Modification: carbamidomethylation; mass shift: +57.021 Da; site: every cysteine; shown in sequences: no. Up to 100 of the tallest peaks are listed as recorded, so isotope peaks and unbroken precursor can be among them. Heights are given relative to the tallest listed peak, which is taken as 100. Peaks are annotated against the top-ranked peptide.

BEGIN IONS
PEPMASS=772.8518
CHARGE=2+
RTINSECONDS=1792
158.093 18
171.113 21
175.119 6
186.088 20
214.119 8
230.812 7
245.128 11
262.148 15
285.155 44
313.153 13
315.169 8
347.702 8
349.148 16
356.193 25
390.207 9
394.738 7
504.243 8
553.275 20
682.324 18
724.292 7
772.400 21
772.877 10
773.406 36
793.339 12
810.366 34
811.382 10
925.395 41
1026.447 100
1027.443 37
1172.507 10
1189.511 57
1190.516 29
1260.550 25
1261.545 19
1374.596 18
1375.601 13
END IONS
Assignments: y1+ (175.119), y2+ (262.148), y3+ (390.207), y4+ (553.275), y5+ (682.324), y6+ (810.366), y7+ (925.395), y8+ (1026.447), y9+ (1189.511), y10+ (1260.550), y11+ (1374.596), b2+ (171.113), b3+ (285.155), b4+ (356.193), y1-NH3+ (158.093), y2-NH3+ (245.128), y6-NH3+ (793.339), y9-NH3+ (1172.507), int(NA) (186.088), int(VN) (214.119), int(NAY) (349.148), y8+ isotope (1027.443), y9+ isotope (1190.516), y10+ isotope (1261.545), y11+ isotope (1375.601)
Sequence: AVNAYTDQEYQSR, very high
Modifications: none
Calculated mass: 1543.6903 Da
Bond coverage: 11 of 12
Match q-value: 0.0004
Taxon: Cupriavidus metallidurans
Observed mass: 1543.689 Da

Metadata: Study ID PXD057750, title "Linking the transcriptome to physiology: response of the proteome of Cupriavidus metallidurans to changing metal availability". Species of origin: Cupriavidus metallidurans CH34. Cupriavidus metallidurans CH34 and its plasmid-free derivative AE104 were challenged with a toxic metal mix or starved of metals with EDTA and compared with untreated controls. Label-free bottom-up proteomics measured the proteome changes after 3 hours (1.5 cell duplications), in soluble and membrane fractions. Sample details: medium: Tris-buffered mineral salt medium with sodium gluconate. Proteins were proteolysed with trypsin. The mass spectrometer used was Orbitrap Exploris 480, with HCD as the fragmentation method.